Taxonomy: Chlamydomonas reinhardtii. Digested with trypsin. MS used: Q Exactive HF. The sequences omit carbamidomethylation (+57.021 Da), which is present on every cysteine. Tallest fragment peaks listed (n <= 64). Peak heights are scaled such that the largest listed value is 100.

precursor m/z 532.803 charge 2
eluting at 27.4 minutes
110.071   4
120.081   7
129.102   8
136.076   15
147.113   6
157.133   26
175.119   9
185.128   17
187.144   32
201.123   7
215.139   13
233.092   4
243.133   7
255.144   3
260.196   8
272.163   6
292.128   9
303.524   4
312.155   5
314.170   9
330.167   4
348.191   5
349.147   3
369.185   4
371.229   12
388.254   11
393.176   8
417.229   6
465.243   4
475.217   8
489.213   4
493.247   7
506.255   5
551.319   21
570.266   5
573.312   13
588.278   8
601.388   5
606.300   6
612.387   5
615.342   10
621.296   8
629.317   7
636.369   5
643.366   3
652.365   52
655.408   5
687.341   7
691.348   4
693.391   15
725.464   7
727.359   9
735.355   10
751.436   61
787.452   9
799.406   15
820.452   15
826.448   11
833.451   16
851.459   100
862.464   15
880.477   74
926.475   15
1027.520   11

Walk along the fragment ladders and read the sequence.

Precursor at m/z 532.803 and 2+, hence neutral mass 1063.591 Da.

y-ion ladder, read starting at the C-terminus, from H2O plus a proton (19.018):
y1 147.113: +128.095 = K
y2 260.196: +113.083 = L/I
y3 388.254: +128.058 = Q
y4 551.319: +163.065 = Y
y5 652.365: +101.046 = T
y6 751.436: +99.071 = V
y7 880.477: +129.041 = E
Delta (MH+ - last y): 184.12 = maybe A + L/I; order not shown

Reading from the N-terminal end, the b series starts at a proton (1.007):
b2 185.128: +184.121 = maybe A + L/I; order not shown
b3 314.170: +129.042 = E

These steps get as far as [184.121 Da]EVTYQLK, leaving the gaps open. L = Leu or Ile.

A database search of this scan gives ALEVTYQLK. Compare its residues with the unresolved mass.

AL weighs 184.121, for the gap of 184.121.
The peptide's calculated mass is 1063.591 Da.

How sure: confident
Assignments: 129.102 is y1-H2O, 136.076 is immonium Y, 147.113 is y1, 157.133 is a2, 185.128 is b2, 260.196 is y2, 312.155 is internal-EVT-H2O, 314.170 is b3, 330.167 is internal-EVT, 371.229 is y3-NH3, 388.254 is y3, 393.176 is internal-TYQ, 551.319 is y4, 652.365 is y5, 751.436 is y6, 862.464 is y7-H2O, 880.477 is y7